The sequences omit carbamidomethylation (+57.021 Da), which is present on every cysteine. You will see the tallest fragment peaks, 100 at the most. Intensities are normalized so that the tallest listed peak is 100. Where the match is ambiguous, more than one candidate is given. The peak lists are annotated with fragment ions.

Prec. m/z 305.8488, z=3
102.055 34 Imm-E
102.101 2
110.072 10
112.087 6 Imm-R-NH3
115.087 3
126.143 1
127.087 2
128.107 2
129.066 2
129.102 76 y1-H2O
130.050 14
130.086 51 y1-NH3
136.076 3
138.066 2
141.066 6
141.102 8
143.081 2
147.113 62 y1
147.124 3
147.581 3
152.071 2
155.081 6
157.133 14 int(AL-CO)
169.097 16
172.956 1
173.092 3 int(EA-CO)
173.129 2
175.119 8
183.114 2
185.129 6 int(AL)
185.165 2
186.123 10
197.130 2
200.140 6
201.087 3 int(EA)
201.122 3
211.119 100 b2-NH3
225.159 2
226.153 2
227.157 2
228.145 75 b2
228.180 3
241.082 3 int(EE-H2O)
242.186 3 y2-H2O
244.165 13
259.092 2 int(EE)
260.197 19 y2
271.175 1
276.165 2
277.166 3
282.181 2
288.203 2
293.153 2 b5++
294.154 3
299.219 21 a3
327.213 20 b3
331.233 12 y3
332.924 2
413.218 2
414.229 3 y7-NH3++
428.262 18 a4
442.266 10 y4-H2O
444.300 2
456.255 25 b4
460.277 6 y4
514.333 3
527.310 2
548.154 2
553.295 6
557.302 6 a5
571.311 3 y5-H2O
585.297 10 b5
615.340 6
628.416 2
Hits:
#1 ARVEEALK (confidence 0.90)
Calculated monoisotopic mass: 914.5185 Da; Mass error: +6.6 ppm; Bonds covered: 6 of 7; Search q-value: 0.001; From protein: Fructose-bisphosphate aldolase (fba, P53444); Neutral mass: 914.525 Da; Residues the ladder does not order: A1-R2

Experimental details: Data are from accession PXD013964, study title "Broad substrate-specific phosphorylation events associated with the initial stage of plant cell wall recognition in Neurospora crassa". Sample organism: Neurospora crassa. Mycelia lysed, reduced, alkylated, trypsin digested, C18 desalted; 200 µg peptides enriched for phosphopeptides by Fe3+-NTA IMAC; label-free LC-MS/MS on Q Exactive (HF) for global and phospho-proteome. Peptides were produced with trypsin as the protease.